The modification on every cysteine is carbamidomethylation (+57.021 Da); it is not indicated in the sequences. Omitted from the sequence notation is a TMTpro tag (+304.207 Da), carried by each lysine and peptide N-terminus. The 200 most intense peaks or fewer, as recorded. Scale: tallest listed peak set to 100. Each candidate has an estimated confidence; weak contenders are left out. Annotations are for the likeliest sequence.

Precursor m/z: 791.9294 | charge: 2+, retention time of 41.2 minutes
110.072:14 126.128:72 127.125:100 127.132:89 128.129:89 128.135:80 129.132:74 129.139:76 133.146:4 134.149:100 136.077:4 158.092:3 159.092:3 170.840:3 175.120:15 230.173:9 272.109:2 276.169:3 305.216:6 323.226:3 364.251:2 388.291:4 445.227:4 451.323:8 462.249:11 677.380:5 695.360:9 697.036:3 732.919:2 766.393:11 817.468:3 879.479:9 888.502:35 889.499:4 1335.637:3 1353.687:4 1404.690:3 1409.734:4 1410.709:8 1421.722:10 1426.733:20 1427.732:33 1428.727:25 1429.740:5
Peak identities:
m/z 175.120: y1
m/z 462.249: y4
m/z 817.468: y7
m/z 888.502: y8
m/z 695.360: b4
m/z 766.393: b5
m/z 879.479: b6
m/z 158.092: y1-NH3
m/z 445.227: y4-NH3
m/z 364.251: a1
m/z 305.216: whole tag
m/z 126.128: reporter
m/z 127.125: reporter
m/z 127.132: reporter
m/z 128.129: reporter
m/z 128.135: reporter
m/z 129.132: reporter
m/z 129.139: reporter
m/z 133.146: reporter
m/z 134.149: reporter
m/z 889.499: y8 iso1
Proposed sequence: SSTDALIEMGVR
Confidence in the match: good, 90%
PTMs: only the fixed ones
Elemental formula: C60[13C]7H116N16[15N]2O23S
Calculated monoisotopic mass: 1581.8357 Da
Intensity explained: 82%
Cleavages seen: 5 of 11
From protein: HECT-type E3 ubiquitin transferase (Herc1, E9PZP8)
Protein's organism: Mus musculus
Observed mass: 1581.844 Da

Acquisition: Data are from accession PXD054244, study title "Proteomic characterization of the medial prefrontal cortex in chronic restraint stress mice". Origin (species): Mus musculus. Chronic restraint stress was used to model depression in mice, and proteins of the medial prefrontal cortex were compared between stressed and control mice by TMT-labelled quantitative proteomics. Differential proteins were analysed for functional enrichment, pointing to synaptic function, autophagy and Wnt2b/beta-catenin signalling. The sample: material: medial prefrontal cortex. Proteins were subjected to digestion with trypsin. Tandem mass spectra were obtained on Orbitrap Fusion Lumos.